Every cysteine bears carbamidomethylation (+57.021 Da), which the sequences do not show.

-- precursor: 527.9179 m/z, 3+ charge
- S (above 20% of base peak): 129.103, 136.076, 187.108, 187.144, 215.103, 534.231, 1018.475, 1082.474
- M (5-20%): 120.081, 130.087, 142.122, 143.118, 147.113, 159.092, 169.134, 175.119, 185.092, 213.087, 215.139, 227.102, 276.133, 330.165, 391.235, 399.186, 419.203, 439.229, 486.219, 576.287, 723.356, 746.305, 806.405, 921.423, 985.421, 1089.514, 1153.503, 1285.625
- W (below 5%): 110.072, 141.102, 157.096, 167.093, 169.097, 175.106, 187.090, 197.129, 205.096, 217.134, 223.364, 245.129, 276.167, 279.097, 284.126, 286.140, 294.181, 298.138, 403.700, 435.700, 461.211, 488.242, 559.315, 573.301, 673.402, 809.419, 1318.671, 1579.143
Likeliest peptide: TIDVAPDM(ox)FHYTR
Est. probability: 99%
PTMs: oxidation on M8
Calculated mass: 1580.7293 Da
Share of listed intensity explained: 63%
Protein: Aldehyde dehydrogenase (BJF96_g7982, A0A2J8BVM0)
Protein positions: 139-151
Order taken from the database: T1-I2
Fragment ions:
110.072: Imm-H
120.081: Imm-F
136.076: Imm-Y
141.102: int. AP-CO
169.097: int. AP
175.119: y1
185.092: int. PD-CO
187.108: int. DV-CO
187.144: a2
197.129: b2-H2O
213.087: int. PD
215.103: int. DV
215.139: b2
276.167: y2
284.126: int. APD
286.140: int. DVA
330.165: b3
403.700: y6-CH4SO^2+
435.700: y6^2+
439.229: y3
576.287: y4
723.356: y5
921.423: y7-CH4SO
985.421: y7
1018.475: y8-CH4SO
1082.474: y8
1089.514: y9-CH4SO
1153.503: y9

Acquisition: The sample under study is from Verticillium dahliae JR2. Proteins were digested with trypsin. The experiment used Q Exactive HF as its mass spectrometer. The peak lists were processed by MaxQuant, which moves fragments of known charge to their 1+ m/z.